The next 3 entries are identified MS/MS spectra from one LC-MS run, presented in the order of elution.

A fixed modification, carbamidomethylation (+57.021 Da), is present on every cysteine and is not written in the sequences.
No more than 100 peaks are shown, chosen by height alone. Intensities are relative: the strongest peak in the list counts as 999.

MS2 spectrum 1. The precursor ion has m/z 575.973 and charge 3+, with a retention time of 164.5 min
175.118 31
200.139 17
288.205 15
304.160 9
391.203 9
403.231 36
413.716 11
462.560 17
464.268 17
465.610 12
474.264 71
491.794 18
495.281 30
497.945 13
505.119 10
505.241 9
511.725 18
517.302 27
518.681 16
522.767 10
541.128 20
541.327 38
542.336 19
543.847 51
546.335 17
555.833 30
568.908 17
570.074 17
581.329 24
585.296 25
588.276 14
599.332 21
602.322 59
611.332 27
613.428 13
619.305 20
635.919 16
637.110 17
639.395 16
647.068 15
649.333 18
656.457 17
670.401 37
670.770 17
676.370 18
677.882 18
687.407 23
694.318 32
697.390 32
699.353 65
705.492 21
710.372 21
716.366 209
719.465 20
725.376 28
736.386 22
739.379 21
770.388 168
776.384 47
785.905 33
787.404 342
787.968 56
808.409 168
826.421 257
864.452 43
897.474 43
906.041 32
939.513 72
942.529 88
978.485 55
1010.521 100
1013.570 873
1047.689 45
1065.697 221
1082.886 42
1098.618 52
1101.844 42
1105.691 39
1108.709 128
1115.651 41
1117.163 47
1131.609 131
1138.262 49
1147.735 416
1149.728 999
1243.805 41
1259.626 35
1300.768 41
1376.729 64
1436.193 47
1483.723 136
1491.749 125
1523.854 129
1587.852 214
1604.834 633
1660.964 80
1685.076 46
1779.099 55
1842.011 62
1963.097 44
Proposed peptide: NIVHFNTLANQAVER (99%)
Theoretical neutral mass: 1724.8958 Da
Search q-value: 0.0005
Assigned peaks:
| m/z | ion |
|---|---|
| 787.40 | y7 |
| 826.42 | b7 |
| 716.37 | y6 |
| 770.39 | y7-NH3 |
| 808.41 | b7-H2O |
| 939.51 | b8 |
| 474.26 | y4 |
| 699.35 | y6-NH3 |
| 602.32 | y5 |
| 403.23 | y3 |
| 175.12 | y1 |
| 725.38 | b6 |
| 611.33 | b5 |
| 585.30 | y5-NH3 |
| 200.14 | a2 |
| 464.27 | b4 |
| 413.72 | b7^2 |
| 304.16 | y2 |

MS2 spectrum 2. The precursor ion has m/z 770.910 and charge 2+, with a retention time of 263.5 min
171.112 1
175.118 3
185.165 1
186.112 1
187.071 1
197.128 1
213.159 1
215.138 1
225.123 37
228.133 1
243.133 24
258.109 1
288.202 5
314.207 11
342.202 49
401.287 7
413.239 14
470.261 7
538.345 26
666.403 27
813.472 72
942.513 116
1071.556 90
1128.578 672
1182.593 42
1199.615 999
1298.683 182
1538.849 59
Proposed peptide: [Acetyl]-SLVAGEEFQHILR (99%)
Theoretical neutral mass: 1539.8045 Da
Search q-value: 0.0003
Protein: 40S ribosomal protein S18 (LOC112282730, A9SF68)
Assigned peaks:
| m/z | ion |
|---|---|
| 1199.62 | y10 |
| 1128.58 | y9 |
| 1298.68 | y11 |
| 942.51 | y7 |
| 1071.56 | y8 |
| 813.47 | y6 |
| 342.20 | b3 |
| 1182.59 | y10-NH3 |
| 225.12 | b2-H2O |
| 666.40 | y5 |
| 538.35 | y4 |
| 243.13 | b2 |
| 413.24 | b4 |
| 314.21 | a3 |
| 470.26 | b5 |
| 401.29 | y3 |
| 288.20 | y2 |
| 175.12 | y1 |
| 213.16 | internal-LV |
| 258.11 | internal-AGE |
| 185.17 | internal-LV-CO |
| 228.13 | internal-VAG |
| 187.07 | internal-GE |
| 171.11 | internal-VA |
| 215.14 | a2 |

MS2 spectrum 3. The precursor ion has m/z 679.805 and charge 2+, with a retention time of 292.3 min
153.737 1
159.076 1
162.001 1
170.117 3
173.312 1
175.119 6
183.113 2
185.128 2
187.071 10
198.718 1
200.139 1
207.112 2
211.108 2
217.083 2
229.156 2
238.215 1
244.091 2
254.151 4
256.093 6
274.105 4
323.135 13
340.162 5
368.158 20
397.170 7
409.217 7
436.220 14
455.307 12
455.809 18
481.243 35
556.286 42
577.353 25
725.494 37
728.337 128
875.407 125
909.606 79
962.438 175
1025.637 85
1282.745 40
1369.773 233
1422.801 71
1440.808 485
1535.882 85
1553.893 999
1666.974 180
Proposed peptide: [Gln->pyro-Glu]-QVGESFGDFSFR (90%)
Theoretical neutral mass: 1357.5939 Da
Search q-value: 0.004
Protein: assimilatory sulfite reductase (ferredoxin) (LOC112281345, A0A2K1KLS5)
Assigned peaks:
| m/z | ion |
|---|---|
| 962.44 | y8 |
| 728.34 | y6 |
| 875.41 | y7 |
| 556.29 | y4 |
| 409.22 | y3 |
| 397.17 | b4 |
| 175.12 | y1 |
| 183.11 | a2 |
| 211.11 | b2 |

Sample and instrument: Sample origin: Physcomitrium patens. The protease used was trypsin. The mass spectrometer was LTQ Orbitrap Velos.